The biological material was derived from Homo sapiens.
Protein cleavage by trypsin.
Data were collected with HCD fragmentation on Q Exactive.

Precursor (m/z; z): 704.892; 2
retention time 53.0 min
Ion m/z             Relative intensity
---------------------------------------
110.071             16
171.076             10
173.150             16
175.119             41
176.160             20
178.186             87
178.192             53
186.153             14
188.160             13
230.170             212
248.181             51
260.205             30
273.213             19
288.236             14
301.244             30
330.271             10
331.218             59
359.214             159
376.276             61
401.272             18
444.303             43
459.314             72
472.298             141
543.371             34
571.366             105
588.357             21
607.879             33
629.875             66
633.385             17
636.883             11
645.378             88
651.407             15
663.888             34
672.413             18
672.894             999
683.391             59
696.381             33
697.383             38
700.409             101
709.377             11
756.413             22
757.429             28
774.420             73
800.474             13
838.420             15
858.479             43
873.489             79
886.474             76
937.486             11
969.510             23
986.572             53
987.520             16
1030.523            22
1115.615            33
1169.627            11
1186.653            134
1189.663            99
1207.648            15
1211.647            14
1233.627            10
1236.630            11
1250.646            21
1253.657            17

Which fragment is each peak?
376.276 is y1 +K[TMT6plex]; 709.377 is y4 +GEM[Oxidation]; 838.420 is y5 +E; 937.486 is y6 +V; 359.214 is b1 +[TMT6plex]-E; 472.298 is b2 +L; 571.366 is b3 +V; 700.409 is b4 +E; 757.429 is b5 +G; 886.474 is b6 +E; 459.314 is y2-CH4SO; 588.357 is y3-CH4SO; 645.378 is y4-CH4SO; 774.420 is y5-CH4SO; 873.489 is y6-CH4SO; 986.572 is y7-CH4SO; 969.510 is b7-CH4SO; 331.218 is a1; 444.303 is a2; 543.371 is a3; 672.413 is a4; 858.479 is a6; 672.894 is prec-CH4SO²⁺; 696.381 is prec-NH3²⁺; 230.170 is intact tag

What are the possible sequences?
[TMT6plex]-ELVEGEM[Oxidation]K[TMT6plex] (confidence 0.99)